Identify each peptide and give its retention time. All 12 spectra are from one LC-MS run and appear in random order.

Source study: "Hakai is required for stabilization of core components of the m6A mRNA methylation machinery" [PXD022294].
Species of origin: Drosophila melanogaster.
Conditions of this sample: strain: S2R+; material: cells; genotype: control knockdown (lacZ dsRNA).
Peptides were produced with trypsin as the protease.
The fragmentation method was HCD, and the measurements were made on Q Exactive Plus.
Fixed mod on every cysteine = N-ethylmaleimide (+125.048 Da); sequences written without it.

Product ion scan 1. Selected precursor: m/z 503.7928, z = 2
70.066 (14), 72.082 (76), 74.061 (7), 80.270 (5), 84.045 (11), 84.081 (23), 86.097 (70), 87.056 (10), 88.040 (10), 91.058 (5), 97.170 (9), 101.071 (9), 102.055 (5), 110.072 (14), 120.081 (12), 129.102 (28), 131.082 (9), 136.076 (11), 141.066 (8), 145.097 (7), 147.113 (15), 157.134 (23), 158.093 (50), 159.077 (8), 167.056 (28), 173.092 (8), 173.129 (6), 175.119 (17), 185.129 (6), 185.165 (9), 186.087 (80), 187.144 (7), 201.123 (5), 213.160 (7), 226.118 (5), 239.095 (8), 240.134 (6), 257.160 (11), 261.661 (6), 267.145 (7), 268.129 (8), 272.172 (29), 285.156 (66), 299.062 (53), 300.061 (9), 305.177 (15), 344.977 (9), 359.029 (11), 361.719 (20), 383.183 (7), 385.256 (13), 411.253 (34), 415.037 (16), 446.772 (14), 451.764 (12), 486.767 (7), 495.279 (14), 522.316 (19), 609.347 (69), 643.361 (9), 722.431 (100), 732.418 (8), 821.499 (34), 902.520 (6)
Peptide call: NAVLSHLPR
Certainty: near certain
Could also be: none found
Fragment assignments:
* 175.119 = y1
* 272.172 = y2
* 385.256 = y3
* 522.316 = y4
* 261.661 = y4(2+)
* 609.347 = y5
* 305.177 = y5(2+)
* 722.431 = y6
* 361.719 = y6(2+)
* 821.499 = y7
* 411.253 = y7(2+)
* 446.772 = y8(2+)
* 186.087 = b2
* 285.156 = b3
* 267.145 = b3-H2O
* 268.129 = b3-NH3
* 87.056 = a1
* 158.093 = a2
* 257.160 = a3
* 495.279 = p-NH3(2+)
* 173.129 = int. LS-CO
* 185.165 = int. VL-CO
* 201.123 = int. LS
* 213.160 = int. VL
* 70.066 = imm P
* 72.082 = imm V
* 86.097 = imm L/I
* 110.072 = imm H
tR = 79.2 min

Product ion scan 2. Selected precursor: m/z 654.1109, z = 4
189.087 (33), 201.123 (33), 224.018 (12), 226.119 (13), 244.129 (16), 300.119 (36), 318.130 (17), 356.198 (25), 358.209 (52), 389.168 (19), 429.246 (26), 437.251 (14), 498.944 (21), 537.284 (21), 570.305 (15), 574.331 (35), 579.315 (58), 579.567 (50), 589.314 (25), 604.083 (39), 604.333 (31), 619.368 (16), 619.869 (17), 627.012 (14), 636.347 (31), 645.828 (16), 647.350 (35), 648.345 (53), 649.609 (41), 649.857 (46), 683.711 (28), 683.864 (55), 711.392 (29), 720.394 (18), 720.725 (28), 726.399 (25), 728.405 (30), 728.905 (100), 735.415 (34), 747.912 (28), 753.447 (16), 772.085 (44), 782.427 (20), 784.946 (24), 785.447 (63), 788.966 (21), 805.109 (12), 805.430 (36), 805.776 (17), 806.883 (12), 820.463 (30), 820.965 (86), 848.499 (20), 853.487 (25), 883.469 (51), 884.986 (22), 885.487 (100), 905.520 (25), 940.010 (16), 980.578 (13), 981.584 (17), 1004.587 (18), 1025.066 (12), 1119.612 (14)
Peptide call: SLVHQAVLGVDKAGVQQTAHTIQGR
Certainty: near certain
Could also be: none found
Fragment assignments:
* 574.331 = y5
* 711.392 = y6
* 356.198 = y6(2+)
* 782.427 = y7
* 883.469 = y8
* 570.305 = y10(2+)
* 648.345 = y12(2+)
* 683.864 = y13(2+)
* 747.912 = y14(2+)
* 498.944 = y14(3+)
* 805.430 = y15(2+)
* 537.284 = y15(3+)
* 589.314 = y17(3+)
* 940.010 = y18(2+)
* 627.012 = y18(3+)
* 1025.066 = y20(2+)
* 683.711 = y20(3+)
* 726.399 = y21(3+)
* 772.085 = y22(3+)
* 579.315 = y22(4+)
* 805.109 = y23(3+)
* 604.083 = y23(4+)
* 201.123 = b2
* 437.251 = b4
* 636.347 = b6
* 735.415 = b7
* 848.499 = b8
* 905.520 = b9
* 1004.587 = b10
* 1119.612 = b11
* 649.609 = p-H2O(4+)
* 649.857 = p-NH3(4+)
* 244.129 = int. DK
* 579.567 = y22(4+) M+1
* 604.333 = y23(4+) M+1
tR = 111.9 min

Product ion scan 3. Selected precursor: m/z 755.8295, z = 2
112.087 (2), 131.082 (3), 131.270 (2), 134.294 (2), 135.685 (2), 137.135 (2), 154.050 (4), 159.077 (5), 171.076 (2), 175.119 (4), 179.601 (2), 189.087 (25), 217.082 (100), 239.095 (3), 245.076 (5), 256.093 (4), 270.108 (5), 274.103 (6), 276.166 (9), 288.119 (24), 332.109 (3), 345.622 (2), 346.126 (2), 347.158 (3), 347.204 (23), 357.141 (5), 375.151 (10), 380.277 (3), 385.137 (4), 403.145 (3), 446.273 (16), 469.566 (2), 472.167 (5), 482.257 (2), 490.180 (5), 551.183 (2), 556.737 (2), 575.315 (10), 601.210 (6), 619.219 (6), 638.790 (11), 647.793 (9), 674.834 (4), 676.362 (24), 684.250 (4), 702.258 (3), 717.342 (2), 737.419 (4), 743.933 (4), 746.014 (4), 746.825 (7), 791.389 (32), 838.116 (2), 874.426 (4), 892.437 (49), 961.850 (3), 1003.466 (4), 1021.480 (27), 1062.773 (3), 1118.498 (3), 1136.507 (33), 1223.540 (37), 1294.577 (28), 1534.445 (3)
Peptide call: SEASDETDTEVATR
Certainty: near certain
Could also be: none found
Fragment assignments:
* 175.119 = y1
* 276.166 = y2
* 347.204 = y3
* 446.273 = y4
* 575.315 = y5
* 676.362 = y6
* 791.389 = y7
* 892.437 = y8
* 1021.480 = y9
* 1136.507 = y10
* 1223.540 = y11
* 1294.577 = y12
* 647.793 = y12(2+)
* 217.082 = b2
* 288.119 = b3
* 375.151 = b4
* 490.180 = b5
* 619.219 = b6
* 874.426 = y8-H2O
* 1003.466 = y9-H2O
* 1118.498 = y10-H2O
* 638.790 = y12-H2O(2+)
* 270.108 = b3-H2O
* 357.141 = b4-H2O
* 472.167 = b5-H2O
* 601.210 = b6-H2O
* 702.258 = b7-H2O
* 189.087 = a2
* 347.158 = a4
* 746.825 = p-H2O(2+)
* 131.082 = int. AS-CO
* 159.077 = int. AS
* 245.076 = int. DE
* 256.093 = int. ASD-H2O
* 274.103 = int. ASD
* 332.109 = int. SDE
* 346.126 = int. DET
* 403.145 = int. EASD
* 112.087 = imm R-NH3
tR = 43.2 min

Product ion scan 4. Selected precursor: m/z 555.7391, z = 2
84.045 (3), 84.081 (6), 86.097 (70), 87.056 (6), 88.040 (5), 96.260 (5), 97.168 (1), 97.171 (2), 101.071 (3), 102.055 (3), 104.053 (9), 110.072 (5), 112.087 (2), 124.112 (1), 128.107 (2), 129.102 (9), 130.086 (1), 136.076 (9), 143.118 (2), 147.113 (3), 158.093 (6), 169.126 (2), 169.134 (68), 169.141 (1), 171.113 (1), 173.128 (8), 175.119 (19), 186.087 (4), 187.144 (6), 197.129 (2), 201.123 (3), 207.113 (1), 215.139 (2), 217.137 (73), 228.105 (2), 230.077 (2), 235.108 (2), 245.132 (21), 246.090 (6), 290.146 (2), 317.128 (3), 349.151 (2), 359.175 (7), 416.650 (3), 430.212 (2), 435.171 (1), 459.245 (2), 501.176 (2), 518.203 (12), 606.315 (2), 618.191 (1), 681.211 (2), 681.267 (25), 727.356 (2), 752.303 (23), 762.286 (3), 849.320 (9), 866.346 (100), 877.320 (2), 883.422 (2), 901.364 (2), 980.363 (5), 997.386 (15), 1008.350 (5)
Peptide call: LMNAYCDR
Certainty: near certain
Could also be: none found
Fragment assignments:
* 175.119 = y1
* 290.146 = y2
* 518.203 = y3
* 681.267 = y4
* 752.303 = y5
* 866.346 = y6
* 997.386 = y7
* 245.132 = b2
* 359.175 = b3
* 430.212 = b4
* 158.093 = y1-NH3
* 501.176 = y3-NH3
* 849.320 = y6-NH3
* 980.363 = y7-NH3
* 217.137 = a2
* 186.087 = int. NA
* 207.113 = int. AY-CO
* 235.108 = int. AY
* 246.090 = int. MN
* 317.128 = int. MNA
* 349.151 = int. NAY
* 86.097 = imm L/I
* 87.056 = imm N
* 88.040 = imm D
* 104.053 = imm M
* 112.087 = imm R-NH3
* 136.076 = imm Y
tR = 91.0 min

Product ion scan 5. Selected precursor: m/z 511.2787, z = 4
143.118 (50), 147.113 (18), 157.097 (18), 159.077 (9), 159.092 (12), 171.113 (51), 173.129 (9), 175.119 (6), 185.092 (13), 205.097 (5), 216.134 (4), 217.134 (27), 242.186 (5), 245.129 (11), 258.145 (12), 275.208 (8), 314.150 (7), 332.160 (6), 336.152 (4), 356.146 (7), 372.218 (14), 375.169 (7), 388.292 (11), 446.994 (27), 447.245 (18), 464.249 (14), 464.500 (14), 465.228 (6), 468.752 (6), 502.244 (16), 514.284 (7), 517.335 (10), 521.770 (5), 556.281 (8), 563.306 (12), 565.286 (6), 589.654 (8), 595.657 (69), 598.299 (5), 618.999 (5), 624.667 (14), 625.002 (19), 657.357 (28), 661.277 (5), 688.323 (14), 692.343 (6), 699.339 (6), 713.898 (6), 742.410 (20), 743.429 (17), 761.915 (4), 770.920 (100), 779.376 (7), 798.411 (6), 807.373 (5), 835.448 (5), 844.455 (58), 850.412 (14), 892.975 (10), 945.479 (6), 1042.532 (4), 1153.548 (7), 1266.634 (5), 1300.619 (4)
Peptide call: VASPFGGLGDRELPEELKK
Certainty: near certain
Could also be: none found
Fragment assignments:
* 147.113 = y1
* 275.208 = y2
* 388.292 = y3
* 517.335 = y4
* 743.429 = y6
* 372.218 = y6(2+)
* 657.357 = y11(2+)
* 713.898 = y12(2+)
* 742.410 = y13(2+)
* 770.920 = y14(2+)
* 514.284 = y14(3+)
* 844.455 = y15(2+)
* 563.306 = y15(3+)
* 892.975 = y16(2+)
* 595.657 = y16(3+)
* 446.994 = y16(4+)
* 624.667 = y17(3+)
* 468.752 = y17(4+)
* 171.113 = b2
* 258.145 = b3
* 761.915 = y14-H2O(2+)
* 835.448 = y15-H2O(2+)
* 598.299 = b7-H2O
* 143.118 = a2
* 157.097 = int. SP-CO
* 159.077 = int. AS
* 185.092 = int. SP
* 205.097 = int. FG
* 217.134 = int. PF-CO
* 242.186 = int. LK
* 245.129 = int. PF
* 314.150 = int. SPF-H2O
* 332.160 = int. SPF
* 356.146 = int. PEE
* 447.245 = y16(4+) M+1
* 625.002 = y17(3+) M+1
tR = 136.4 min

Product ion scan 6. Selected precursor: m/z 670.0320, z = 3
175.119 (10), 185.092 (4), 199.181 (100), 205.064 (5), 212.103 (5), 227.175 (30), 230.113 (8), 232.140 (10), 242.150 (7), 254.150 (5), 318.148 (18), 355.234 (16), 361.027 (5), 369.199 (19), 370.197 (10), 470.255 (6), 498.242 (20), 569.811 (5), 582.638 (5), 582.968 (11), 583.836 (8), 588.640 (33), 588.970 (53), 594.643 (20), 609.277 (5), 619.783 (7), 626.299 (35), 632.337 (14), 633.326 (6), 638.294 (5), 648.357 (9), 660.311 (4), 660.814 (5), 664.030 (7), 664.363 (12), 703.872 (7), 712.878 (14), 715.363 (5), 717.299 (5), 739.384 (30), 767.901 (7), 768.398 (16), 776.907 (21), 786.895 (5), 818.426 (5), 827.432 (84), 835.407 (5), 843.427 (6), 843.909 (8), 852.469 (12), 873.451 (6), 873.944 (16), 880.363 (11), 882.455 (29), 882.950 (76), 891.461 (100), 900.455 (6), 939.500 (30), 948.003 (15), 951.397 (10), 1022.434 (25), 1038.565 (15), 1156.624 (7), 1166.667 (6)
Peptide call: LIQTQEEKVSLLQEHGR
Certainty: near certain
Could also be: none found
Fragment assignments:
* 175.119 = y1
* 232.140 = y2
* 369.199 = y3
* 498.242 = y4
* 626.299 = y5
* 739.384 = y6
* 370.197 = y6(2+)
* 852.469 = y7
* 939.500 = y8
* 470.255 = y8(2+)
* 1038.565 = y9
* 1166.667 = y10
* 583.836 = y10(2+)
* 648.357 = y11(2+)
* 712.878 = y12(2+)
* 776.907 = y13(2+)
* 827.432 = y14(2+)
* 891.461 = y15(2+)
* 594.643 = y15(3+)
* 948.003 = y16(2+)
* 632.337 = y16(3+)
* 227.175 = b2
* 355.234 = b3
* 1156.624 = b10
* 609.277 = y5-NH3
* 703.872 = y12-H2O(2+)
* 767.901 = y13-H2O(2+)
* 768.398 = y13-NH3(2+)
* 818.426 = y14-H2O(2+)
* 882.455 = y15-H2O(2+)
* 882.950 = y15-NH3(2+)
* 569.811 = b10-H2O(2+)
* 199.181 = a2
* 664.030 = p-H2O(3+)
* 664.363 = p-NH3(3+)
* 212.103 = int. QT-H2O
* 230.113 = int. QT
* 242.150 = int. IQ
Likely also present: M[+15.9949]GIAAYNAECR, 2+, precursor 670.29. Ions: b2 205.064, b3 318.148, y5 717.299, y6 880.363, y7 951.397, y8 1022.434
tR = 94.4 min

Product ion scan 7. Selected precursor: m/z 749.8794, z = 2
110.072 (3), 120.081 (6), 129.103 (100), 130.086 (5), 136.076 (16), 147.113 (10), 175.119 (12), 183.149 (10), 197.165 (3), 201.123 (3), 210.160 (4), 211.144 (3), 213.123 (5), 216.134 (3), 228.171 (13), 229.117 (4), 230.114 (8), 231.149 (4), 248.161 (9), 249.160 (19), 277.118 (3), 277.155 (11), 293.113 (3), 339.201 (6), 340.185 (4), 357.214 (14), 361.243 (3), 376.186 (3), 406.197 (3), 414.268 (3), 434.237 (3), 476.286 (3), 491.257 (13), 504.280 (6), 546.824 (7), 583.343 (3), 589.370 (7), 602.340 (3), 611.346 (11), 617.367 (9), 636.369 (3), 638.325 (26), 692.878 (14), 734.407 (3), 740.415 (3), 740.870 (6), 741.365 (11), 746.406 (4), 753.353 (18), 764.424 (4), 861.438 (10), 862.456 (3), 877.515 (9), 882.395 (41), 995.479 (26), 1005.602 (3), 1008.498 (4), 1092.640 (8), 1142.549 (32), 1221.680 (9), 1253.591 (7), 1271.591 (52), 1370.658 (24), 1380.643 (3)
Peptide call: KVEFLEDFGSTAR
Certainty: near certain
Could also be: none found
Fragment assignments:
* 175.119 = y1
* 434.237 = y4
* 491.257 = y5
* 638.325 = y6
* 753.353 = y7
* 882.395 = y8
* 995.479 = y9
* 1142.549 = y10
* 1271.591 = y11
* 1370.658 = y12
* 228.171 = b2
* 357.214 = b3
* 504.280 = b4
* 617.367 = b5
* 746.406 = b6
* 861.438 = b7
* 1008.498 = b8
* 210.160 = b2-H2O
* 211.144 = b2-NH3
* 339.201 = b3-H2O
* 340.185 = b3-NH3
* 476.286 = a4
* 589.370 = a5
* 740.870 = p-H2O(2+)
* 741.365 = p-NH3(2+)
* 201.123 = int. VE-CO
* 229.117 = int. VE
* 277.118 = int. EF
* 376.186 = int. VEF
* 120.081 = imm F
tR = 130.2 min

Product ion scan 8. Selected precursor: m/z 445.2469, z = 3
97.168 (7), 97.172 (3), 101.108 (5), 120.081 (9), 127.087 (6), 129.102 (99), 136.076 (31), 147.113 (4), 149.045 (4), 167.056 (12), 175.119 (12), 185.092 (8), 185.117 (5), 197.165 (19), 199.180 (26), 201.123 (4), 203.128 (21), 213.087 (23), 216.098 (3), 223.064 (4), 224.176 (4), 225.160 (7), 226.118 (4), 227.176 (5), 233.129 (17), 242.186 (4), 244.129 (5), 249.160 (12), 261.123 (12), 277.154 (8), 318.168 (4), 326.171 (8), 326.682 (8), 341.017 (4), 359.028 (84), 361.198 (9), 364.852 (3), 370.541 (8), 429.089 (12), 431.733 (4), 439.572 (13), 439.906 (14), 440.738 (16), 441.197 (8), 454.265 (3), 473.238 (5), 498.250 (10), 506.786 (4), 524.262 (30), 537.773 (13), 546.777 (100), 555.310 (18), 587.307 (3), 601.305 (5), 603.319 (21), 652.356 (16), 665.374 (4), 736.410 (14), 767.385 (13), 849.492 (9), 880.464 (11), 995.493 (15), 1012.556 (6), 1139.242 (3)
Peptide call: KLPDLDKYWR
Certainty: near certain
Could also be: none found
Fragment assignments:
* 175.119 = y1
* 361.198 = y2
* 524.262 = y3
* 652.356 = y4
* 326.682 = y4(2+)
* 767.385 = y5
* 880.464 = y6
* 440.738 = y6(2+)
* 995.493 = y7
* 498.250 = y7(2+)
* 546.777 = y8(2+)
* 364.852 = y8(3+)
* 603.319 = y9(2+)
* 242.186 = b2
* 454.265 = b4
* 318.168 = y4-NH3(2+)
* 431.733 = y6-H2O(2+)
* 537.773 = y8-H2O(2+)
* 224.176 = b2-H2O
* 225.160 = b2-NH3
* 101.108 = a1
* 439.572 = p-NH3(3+)
* 326.171 = int. LPD
* 441.197 = int. PDLD
* 136.076 = imm Y
* 439.906 = p-NH3(3+) M+1
tR = 123.8 min

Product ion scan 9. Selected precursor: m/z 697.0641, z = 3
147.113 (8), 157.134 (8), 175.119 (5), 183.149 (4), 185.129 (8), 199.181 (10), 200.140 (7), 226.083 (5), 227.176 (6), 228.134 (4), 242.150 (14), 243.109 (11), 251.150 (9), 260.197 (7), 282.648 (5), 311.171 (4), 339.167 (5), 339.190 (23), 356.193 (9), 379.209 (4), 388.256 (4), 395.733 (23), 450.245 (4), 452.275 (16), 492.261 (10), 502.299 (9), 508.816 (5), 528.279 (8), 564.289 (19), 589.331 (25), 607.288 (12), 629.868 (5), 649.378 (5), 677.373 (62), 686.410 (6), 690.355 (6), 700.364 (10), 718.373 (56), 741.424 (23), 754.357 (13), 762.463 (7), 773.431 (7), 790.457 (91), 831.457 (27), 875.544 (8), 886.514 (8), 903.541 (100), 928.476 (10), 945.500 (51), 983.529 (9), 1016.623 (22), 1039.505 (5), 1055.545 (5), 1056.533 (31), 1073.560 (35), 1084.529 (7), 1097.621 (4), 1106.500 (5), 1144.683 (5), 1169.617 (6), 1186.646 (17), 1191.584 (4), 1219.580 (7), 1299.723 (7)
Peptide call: HLQANLLLIQNIESNQLK
Certainty: near certain
Could also be: none found
Fragment assignments:
* 147.113 = y1
* 260.197 = y2
* 388.256 = y3
* 502.299 = y4
* 589.331 = y5
* 718.373 = y6
* 831.457 = y7
* 945.500 = y8
* 1073.560 = y9
* 1186.646 = y10
* 1299.723 = y11
* 251.150 = b2
* 379.209 = b3
* 450.245 = b4
* 564.289 = b5
* 282.648 = b5(2+)
* 677.373 = b6
* 339.190 = b6(2+)
* 790.457 = b7
* 395.733 = b7(2+)
* 903.541 = b8
* 452.275 = b8(2+)
* 1016.623 = b9
* 508.816 = b9(2+)
* 1144.683 = b10
* 629.868 = b11(2+)
* 686.410 = b12(2+)
* 700.364 = y6-H2O
* 928.476 = y8-NH3
* 1055.545 = y9-H2O
* 1056.533 = y9-NH3
* 528.279 = y9-H2O(2+)
* 1169.617 = y10-NH3
* 773.431 = b7-NH3
* 886.514 = b8-NH3
* 649.378 = a6
* 762.463 = a7
* 875.544 = a8
* 199.181 = int. LL-CO
* 200.140 = int. NL-CO
* 227.176 = int. LL
* 228.134 = int. NL
* 242.150 = int. LQ
* 243.109 = int. QN
* 356.193 = int. IQN
tR = 180.1 min

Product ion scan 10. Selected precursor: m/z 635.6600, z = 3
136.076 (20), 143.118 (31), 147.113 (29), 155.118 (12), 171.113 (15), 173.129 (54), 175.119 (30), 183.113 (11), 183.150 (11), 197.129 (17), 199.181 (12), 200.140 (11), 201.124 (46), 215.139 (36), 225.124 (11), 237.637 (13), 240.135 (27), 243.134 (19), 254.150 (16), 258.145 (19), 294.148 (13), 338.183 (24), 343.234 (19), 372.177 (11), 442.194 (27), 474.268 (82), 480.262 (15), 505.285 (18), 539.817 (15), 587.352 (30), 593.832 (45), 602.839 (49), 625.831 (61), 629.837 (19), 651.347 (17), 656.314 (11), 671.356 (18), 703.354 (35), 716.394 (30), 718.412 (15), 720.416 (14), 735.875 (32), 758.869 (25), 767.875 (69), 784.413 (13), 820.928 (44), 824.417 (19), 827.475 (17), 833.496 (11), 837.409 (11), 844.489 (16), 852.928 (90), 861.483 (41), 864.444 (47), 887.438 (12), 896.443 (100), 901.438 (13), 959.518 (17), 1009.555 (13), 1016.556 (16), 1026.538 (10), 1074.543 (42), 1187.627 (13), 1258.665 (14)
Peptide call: LSGIEM[+15.9949]AIDDKELPTTR
Certainty: near certain
Could also be: none found
Fragment assignments:
* 175.119 = y1
* 474.268 = y4
* 237.637 = y4(2+)
* 587.352 = y5
* 716.394 = y6
* 844.489 = y7
* 959.518 = y8
* 480.262 = y8(2+)
* 1074.543 = y9
* 1187.627 = y10
* 1258.665 = y11
* 629.837 = y11(2+)
* 703.354 = y12(2+)
* 767.875 = y13(2+)
* 824.417 = y14(2+)
* 852.928 = y15(2+)
* 896.443 = y16(2+)
* 201.124 = b2
* 258.145 = b3
* 671.356 = y12-CH4SO(2+)
* 735.875 = y13-CH4SO(2+)
* 758.869 = y13-H2O(2+)
* 820.928 = y15-CH4SO(2+)
* 864.444 = y16-CH4SO(2+)
* 887.438 = y16-H2O(2+)
* 183.113 = b2-H2O
* 240.135 = b3-H2O
* 173.129 = a2
* 143.118 = int. GI-CO
* 171.113 = int. GI
* 215.139 = int. IE-CO
* 225.124 = int. IE-H2O
* 243.134 = int. IE
tR = 127.1 min

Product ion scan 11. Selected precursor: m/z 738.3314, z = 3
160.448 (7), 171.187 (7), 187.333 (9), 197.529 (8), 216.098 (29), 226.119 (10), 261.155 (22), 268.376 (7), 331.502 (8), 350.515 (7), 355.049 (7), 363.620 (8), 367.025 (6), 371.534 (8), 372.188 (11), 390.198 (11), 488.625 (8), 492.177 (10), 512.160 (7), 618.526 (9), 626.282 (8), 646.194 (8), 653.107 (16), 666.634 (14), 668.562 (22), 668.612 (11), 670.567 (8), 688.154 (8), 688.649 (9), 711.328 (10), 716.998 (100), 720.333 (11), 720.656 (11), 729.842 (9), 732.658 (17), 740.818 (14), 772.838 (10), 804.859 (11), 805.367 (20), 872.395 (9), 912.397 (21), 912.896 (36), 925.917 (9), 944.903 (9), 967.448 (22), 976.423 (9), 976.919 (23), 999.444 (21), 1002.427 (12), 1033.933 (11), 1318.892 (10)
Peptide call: SQM[+15.9949]EIKNDRENAEFDENK
Certainty: near certain
Could also be: none found
Fragment assignments:
* 261.155 = y2
* 390.198 = y3
* 626.282 = y10(2+)
* 740.818 = y12(2+)
* 804.859 = y13(2+)
* 999.444 = y16(2+)
* 666.634 = y16(3+)
* 216.098 = b2
* 492.177 = b4
* 912.397 = b15(2+)
* 976.919 = b16(2+)
* 1033.933 = b17(2+)
* 372.188 = y3-H2O
* 967.448 = y16-CH4SO(2+)
* 772.838 = b13-NH3(2+)
* 716.998 = p-CH4SO(3+)
* 732.658 = p-NH3(3+)
* 805.367 = y13(2+) M+1
* 912.896 = b15(2+) M+1
tR = 47.9 min

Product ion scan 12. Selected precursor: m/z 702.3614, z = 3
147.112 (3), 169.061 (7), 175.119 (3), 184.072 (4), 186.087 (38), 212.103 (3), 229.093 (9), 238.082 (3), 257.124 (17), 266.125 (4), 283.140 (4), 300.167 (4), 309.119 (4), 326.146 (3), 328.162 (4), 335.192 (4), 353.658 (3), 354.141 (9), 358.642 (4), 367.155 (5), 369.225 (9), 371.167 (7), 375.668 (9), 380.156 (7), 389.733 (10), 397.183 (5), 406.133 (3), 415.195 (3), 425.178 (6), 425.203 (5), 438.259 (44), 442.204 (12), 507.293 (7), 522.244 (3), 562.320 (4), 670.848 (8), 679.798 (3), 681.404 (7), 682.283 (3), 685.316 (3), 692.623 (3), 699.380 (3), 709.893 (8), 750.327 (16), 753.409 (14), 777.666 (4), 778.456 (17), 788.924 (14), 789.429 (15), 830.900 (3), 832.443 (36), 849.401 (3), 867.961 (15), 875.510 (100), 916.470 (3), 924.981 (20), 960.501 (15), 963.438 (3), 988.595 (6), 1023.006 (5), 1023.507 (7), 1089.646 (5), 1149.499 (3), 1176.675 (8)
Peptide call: ANANASASGNASTLPPPSKPPR
Certainty: near certain
Could also be: none found
Fragment assignments:
* 175.119 = y1
* 369.225 = y3
* 681.404 = y6
* 778.456 = y7
* 389.733 = y7(2+)
* 875.510 = y8
* 438.259 = y8(2+)
* 988.595 = y9
* 1089.646 = y10
* 1176.675 = y11
* 709.893 = y14(2+)
* 753.409 = y15(2+)
* 788.924 = y16(2+)
* 832.443 = y17(2+)
* 867.961 = y18(2+)
* 924.981 = y19(2+)
* 960.501 = y20(2+)
* 186.087 = b2
* 257.124 = b3
* 371.167 = b4
* 442.204 = b5
* 916.470 = y19-NH3(2+)
* 169.061 = b2-NH3
* 354.141 = b4-NH3
* 425.178 = b5-NH3
* 507.293 = int. PPPSK
* 789.429 = y16(2+) M+1
tR = 60.3 min